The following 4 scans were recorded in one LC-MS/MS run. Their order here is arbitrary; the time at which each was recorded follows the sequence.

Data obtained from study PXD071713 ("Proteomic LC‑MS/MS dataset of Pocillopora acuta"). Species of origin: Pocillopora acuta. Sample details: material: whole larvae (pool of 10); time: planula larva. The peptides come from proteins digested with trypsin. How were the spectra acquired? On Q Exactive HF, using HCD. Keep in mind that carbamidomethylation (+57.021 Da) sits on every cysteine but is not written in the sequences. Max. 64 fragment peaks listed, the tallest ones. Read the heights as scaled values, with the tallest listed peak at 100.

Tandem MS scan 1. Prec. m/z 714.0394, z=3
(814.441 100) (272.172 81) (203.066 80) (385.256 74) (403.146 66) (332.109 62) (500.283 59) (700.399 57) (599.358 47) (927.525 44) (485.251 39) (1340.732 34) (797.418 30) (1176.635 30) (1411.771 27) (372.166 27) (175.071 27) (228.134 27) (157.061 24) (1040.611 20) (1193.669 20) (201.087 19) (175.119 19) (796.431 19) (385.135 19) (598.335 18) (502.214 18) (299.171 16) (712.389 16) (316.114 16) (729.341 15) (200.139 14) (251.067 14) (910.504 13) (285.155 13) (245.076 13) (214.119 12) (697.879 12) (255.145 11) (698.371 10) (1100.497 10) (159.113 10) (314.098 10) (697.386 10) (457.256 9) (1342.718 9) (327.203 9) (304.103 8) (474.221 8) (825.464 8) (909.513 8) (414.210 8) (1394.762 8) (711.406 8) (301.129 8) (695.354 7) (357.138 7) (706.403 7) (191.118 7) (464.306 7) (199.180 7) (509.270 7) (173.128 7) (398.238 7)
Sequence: SDEAVNLAFH(ox)ILNTVDIPR - high, 90%
Fragment ions: a2 (175.071) | y1 (175.119) | internal NL-CO (200.139) | internal EA (201.087) | b2 (203.066) | internal VN (214.119) | internal NL (228.134) | internal DE (245.076) | y2-NH3 (255.145) | y2 (272.172) | internal AVN (285.155) | internal NLA (299.171) | internal FH(ox) (301.129) | b3-H2O (314.098) | internal DEA (316.114) | internal VNL (327.203) | b3 (332.109) | internal AFH(ox) (372.166) | b4-H2O (385.135) | y3 (385.256) | internal AVNL (398.238) | b4 (403.146) | a5 (474.221) | internal LAFH(ox) (485.251) | y4 (500.283) | b5 (502.214) | y12-H2O 2+ (697.386) | y12-NH3 2+ (697.879) | y6 (700.399) | b7 (729.341) | y7-H2O (796.431) | y7-NH3 (797.418) | y7 (814.441) | y8-H2O (909.513) | y8-NH3 (910.504) | y8 (927.525) | y9 (1040.611) | b10 (1100.497) | y10-NH3 (1176.635) | y10 (1193.669) | y11 (1340.732) | y12 (1411.771)
Retention time: 57.0 min

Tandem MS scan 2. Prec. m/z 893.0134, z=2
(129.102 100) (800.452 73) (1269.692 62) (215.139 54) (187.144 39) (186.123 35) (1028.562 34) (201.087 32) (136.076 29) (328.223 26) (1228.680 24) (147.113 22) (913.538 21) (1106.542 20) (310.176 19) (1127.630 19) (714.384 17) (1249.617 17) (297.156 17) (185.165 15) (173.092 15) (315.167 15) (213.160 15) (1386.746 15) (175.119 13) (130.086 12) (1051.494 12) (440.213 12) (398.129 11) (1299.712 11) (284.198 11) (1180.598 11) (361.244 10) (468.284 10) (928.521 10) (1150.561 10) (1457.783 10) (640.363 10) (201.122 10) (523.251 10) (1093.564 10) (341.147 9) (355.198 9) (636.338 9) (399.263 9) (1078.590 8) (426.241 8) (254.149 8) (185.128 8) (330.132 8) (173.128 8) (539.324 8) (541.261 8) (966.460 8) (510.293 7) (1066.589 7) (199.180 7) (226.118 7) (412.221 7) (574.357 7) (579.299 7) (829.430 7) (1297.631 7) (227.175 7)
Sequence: TILASATVDIPENVTIK - high, 90%
Fragment ions: y1-H2O (129.102) | y1-NH3 (130.086) | y1 (147.113) | a2 (187.144) | b2 (215.139) | internal NVT-H2O (297.156) | internal NVT (315.167) | b3 (328.223) | internal PEN (341.147) | y3 (361.244) | b4 (399.263) | internal PENV (440.213) | b5-H2O (468.284) | b6-H2O (539.324) | internal PENVT (541.261) | y5 (574.357) | b7-H2O (640.363) | y7 (800.452) | y8 (913.538) | y9 (1028.562) | y10 (1127.630) | y11 (1228.680) | y12 (1299.712) | y13 (1386.746) | y14 (1457.783)
Retention time: 37.5 min

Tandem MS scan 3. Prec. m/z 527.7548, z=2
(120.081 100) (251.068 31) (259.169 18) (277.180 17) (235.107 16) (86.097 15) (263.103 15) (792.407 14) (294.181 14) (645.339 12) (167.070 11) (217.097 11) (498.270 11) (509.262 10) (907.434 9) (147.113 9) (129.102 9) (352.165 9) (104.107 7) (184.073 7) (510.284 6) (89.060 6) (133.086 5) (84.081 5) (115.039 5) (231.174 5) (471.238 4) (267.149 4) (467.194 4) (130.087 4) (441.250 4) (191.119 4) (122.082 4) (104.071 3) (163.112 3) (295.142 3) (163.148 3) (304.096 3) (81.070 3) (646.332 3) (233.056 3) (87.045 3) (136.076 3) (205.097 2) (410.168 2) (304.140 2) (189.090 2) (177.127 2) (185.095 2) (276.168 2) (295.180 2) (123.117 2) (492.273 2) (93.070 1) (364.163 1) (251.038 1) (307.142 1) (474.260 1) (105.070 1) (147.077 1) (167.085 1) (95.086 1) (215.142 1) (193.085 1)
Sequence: FDFFGFFK - very high, 99%
Fragment ions: K-NH3 immonium (84.081) | F immonium (120.081) | y1-H2O (129.102) | y1-NH3 (130.087) | y1 (147.113) | internal FG (205.097) | a2 (235.107) | b2 (263.103) | internal FF-CO (267.149) | y2-H2O (276.168) | y2 (294.181) | internal FF (295.142) | internal FFG (352.165) | b3 (410.168) | y3 (441.250) | internal DFFG (467.194) | y4 (498.270) | y5 (645.339) | y6 (792.407) | y7 (907.434)
Retention time: 52.8 min

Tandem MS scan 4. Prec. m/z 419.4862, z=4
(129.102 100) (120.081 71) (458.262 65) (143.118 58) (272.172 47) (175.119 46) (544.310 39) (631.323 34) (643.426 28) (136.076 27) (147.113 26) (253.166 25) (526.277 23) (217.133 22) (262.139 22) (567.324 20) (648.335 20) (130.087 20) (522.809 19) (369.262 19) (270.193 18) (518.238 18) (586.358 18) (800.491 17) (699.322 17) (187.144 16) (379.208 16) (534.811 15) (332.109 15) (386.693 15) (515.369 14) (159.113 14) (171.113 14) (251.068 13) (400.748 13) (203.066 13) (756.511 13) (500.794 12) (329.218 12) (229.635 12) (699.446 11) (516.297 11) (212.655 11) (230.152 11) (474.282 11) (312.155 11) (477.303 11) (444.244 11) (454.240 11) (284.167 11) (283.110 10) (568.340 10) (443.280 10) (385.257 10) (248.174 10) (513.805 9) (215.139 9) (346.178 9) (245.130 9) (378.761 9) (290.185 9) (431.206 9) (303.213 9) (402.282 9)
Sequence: IRVM(ox)DPFTLKPVDK - very high, 99%
Fragment ions: F immonium (120.081) | y1-H2O (129.102) | y1-NH3 (130.087) | y1 (147.113) | y4 2+ (229.635) | b2-NH3 (253.166) | y2 (262.139) | b2 (270.193) | internal PVD (312.155) | internal PFT (346.178) | b3 (369.262) | y7 2+ (400.748) | y4 (458.262) | y8 2+ (474.282) | y9-H2O 2+ (513.805) | b4 (516.297) | internal RVM(ox)D (518.238) | y9 2+ (522.809) | b5-CH4SO (567.324) | y5 (586.358) | b5 (631.323) | y6 (699.446) | y7 (800.491)
Retention time: 29.0 min